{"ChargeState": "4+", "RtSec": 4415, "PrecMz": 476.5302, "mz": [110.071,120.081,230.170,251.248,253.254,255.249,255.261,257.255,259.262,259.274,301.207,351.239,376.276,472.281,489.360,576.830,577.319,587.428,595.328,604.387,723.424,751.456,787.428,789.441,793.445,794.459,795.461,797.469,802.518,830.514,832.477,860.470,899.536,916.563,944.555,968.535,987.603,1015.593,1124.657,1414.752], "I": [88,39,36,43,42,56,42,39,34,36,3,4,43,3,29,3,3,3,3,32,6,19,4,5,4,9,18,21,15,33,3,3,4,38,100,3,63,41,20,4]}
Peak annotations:
| m/z | ion |
|---|---|
| 376.28 | y1 |
| 489.36 | y2 |
| 604.39 | y3 |
| 751.46 | y4 |
| 587.43 | b1 |
| 351.24 | b2^2 |
| 830.51 | b3 |
| 944.56 | b4 |
| 1015.59 | b5 |
| 576.83 | b6^2 |
| 1414.75 | b8 |
| 802.52 | a3 |
| 916.56 | a4 |
| 987.60 | a5 |
| 110.07 | imm. H |
| 120.08 | imm. F |
| 230.17 | tag ion |
Best match: [+229.1629]-K[+229.1629]NENAHFDIK[+229.1629] [firm]
Monoisotopic mass: 1902.0932 Da; Precursor error: -0.8 ppm; Bonds covered: 9 of 9; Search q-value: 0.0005

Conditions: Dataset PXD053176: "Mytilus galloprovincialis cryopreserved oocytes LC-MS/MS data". The sample was obtained from Mytilus galloprovincialis. Proteolytic enzyme: trypsin. Which instrument? LTQ Orbitrap Elite.